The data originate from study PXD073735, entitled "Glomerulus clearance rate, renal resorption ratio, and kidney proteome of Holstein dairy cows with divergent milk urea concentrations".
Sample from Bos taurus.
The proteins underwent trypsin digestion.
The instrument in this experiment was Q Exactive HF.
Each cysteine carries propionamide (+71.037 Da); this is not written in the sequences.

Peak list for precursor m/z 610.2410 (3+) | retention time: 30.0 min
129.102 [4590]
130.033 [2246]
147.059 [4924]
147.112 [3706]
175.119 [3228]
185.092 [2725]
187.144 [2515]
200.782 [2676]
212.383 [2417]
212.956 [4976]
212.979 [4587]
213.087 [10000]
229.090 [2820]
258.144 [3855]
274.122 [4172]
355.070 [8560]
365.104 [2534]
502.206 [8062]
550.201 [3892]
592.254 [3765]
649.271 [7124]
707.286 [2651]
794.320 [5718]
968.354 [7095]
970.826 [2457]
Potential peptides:
  VCNNFPDCSDNSDEK (99%)
Theoretical neutral mass: 1827.7040 Da
Bond coverage: 8 of 14
Protein: Low-density lipoprotein receptor-related protein 2 (LRP2, F1N6H1)
Residues: 3089-3103
Protein's organism: Bos taurus
Measured neutral mass: 1827.701 Da
Residues whose order the peaks leave open: V1-C2, P6-D7, N11-E14
Assignments: {"147.11": "y1", "592.25": "y5", "707.29": "y6", "794.32": "y7", "968.35": "y8", "274.12": "b2", "502.21": "b4", "649.27": "b5", "129.10": "y1-18", "258.14": "y2-18", "185.09": "internal-PD-28", "213.09": "internal-PD", "229.09": "internal-NN"}